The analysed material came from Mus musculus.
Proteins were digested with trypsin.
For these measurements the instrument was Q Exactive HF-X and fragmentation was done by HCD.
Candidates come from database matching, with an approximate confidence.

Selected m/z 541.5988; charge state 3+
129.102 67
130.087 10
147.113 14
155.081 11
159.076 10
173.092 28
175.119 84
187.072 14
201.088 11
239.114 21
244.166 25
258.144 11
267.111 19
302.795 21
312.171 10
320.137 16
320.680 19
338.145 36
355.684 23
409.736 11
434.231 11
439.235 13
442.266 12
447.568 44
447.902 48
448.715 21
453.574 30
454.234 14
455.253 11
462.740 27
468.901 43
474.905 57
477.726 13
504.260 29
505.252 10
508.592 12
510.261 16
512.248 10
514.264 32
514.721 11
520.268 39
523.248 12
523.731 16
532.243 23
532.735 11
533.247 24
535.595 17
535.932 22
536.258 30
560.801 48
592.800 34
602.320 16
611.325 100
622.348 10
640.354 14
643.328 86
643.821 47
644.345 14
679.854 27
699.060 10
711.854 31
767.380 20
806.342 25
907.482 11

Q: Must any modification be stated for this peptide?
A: Yes - oxidation on M6.

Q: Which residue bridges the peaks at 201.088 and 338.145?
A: Peak-to-peak difference 137.057; matches histidine (H), residue mass 137.059.

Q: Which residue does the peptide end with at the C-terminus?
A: Arginine (R).

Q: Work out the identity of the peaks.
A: y1 at 175.119 | y8++ at 434.231 | y9++ at 462.740 | y10++ at 536.258 | y11++ at 592.800 | y12++ at 643.328 | y13++ at 711.854 | y13+++ at 474.905 | b2 at 201.088 | b3 at 338.145 | y9-NH3++ at 454.234 | y10-CH4SO++ at 504.260 | y11-CH4SO++ at 560.801 | y12-CH4SO++ at 611.325 | y13-CH4SO++ at 679.854 | b3-H2O at 320.137 | a2 at 173.092 | parent-CH4SO+++ at 520.268 | parent-H2O+++ at 535.595 | parent-H2O+++ 13C at 535.932

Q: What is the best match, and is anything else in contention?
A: AEHTLM(+15.99)GPGGSTHRR
Confidence: firm, 99%